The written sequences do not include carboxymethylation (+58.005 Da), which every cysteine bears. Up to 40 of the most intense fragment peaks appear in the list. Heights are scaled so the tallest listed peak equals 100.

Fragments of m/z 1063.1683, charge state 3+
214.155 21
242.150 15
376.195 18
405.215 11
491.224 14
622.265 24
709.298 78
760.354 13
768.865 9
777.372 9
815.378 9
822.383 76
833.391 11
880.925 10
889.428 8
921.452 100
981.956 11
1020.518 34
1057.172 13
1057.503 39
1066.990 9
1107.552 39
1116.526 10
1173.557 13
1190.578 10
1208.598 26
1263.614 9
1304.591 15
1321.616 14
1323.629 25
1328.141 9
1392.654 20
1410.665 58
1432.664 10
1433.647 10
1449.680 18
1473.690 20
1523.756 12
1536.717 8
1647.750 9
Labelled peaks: 921.452: y8, 709.298: y6, 822.383: y7, 1410.665: y13, 1057.503: p-17^3+, 1107.552: y10, 1020.518: y9, 1208.598: y11, 1323.629: y12, 622.265: y5, 214.155: a2, 1473.690: y25^2+, 1392.654: y13-18, 1449.680: b11, 376.195: y3, 242.150: b2, 1304.591: b10-17, 491.224: y4, 1321.616: b10, 1057.172: p-18^3+, 760.354: b12-17^2+, 1173.557: b9-17, 1523.756: y14, 981.956: b16-17^2+, 405.215: b3, 880.925: b14-17^2+, 1432.664: b11-17, 1190.578: b9, 1647.750: b13-17, 768.865: b12^2+, 889.428: b14^2+, 1536.717: b12
First choice: QLYEEEIREMQSQISDTSVVLSMDNSR - 0.99
Modified residues: none; Chemical formula: C131H215N37O51S2; Share of listed intensity explained: 91%; Measured neutral mass: 3186.483 Da; Order not shown by the fragments: Q1-L2, E4-E9, N25-R27

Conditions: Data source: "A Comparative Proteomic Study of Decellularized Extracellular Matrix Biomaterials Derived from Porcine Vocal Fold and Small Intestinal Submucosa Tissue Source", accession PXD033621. This one is from Sus scrofa. Conditions of this sample: material: vocal fold; treatment: decellularized. Protease used: trypsin. Acquisition was done on Orbitrap Fusion.